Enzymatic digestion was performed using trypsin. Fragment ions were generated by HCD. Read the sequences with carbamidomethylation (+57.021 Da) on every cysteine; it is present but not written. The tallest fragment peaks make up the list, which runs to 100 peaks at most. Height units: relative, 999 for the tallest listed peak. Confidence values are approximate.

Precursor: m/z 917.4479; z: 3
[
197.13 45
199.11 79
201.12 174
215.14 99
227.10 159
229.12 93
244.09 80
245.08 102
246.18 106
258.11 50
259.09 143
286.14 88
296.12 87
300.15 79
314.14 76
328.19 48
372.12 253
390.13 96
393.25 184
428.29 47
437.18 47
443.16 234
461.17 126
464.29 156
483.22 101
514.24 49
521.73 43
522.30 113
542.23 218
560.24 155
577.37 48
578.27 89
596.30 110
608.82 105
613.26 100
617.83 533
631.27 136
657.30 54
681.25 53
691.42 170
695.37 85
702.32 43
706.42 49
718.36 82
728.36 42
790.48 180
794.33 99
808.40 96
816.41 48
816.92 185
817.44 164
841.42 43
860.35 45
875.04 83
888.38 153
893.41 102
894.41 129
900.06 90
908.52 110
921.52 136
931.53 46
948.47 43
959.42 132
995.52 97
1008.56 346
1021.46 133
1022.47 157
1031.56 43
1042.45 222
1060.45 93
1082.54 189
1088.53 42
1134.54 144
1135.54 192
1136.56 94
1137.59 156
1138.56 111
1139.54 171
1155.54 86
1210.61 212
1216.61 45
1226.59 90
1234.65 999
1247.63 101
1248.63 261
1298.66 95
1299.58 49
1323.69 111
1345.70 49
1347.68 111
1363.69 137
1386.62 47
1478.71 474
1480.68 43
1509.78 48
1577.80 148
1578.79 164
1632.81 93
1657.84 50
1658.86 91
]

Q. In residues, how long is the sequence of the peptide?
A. Residues: 26.

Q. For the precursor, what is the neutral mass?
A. 2749.322 Da, found by subtracting 1.00728 from the m/z and multiplying the difference by 3.

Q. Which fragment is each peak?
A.
ion	m/z
y11	1234.65
y11^2	617.83
y13	1478.71
y9	1008.56
b3-18	372.12
b4-18	443.16
b11-18	1042.45
b5-18	542.23
y3	393.25
y7	790.48
y6	691.42
y14 iso1	1578.79
int. EP	227.10
y10	1137.59
y4	464.29
b5	560.24
b9	888.38
y14	1577.80
b2	259.09
y12	1363.69
b6	631.27
y8	921.52
b10	959.42
b4	461.17
y2	246.18
y11-18^2	608.82
int. DE	245.08
b6-18	613.26
int. TL	215.14
b3	390.13
y22-18^2	1136.56
b11	1060.45
int. PES-18	296.12
b12-18	1155.54
int. EP-28	199.11
int. PES	314.14
int. AAD	258.11
y12-18	1345.70
int. LVD	328.19
y5	577.37
y3^2	197.13
b7	702.32

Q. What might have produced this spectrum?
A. EEMAVAADAATLVDEPESMVNLAFVK
Reliability: 99%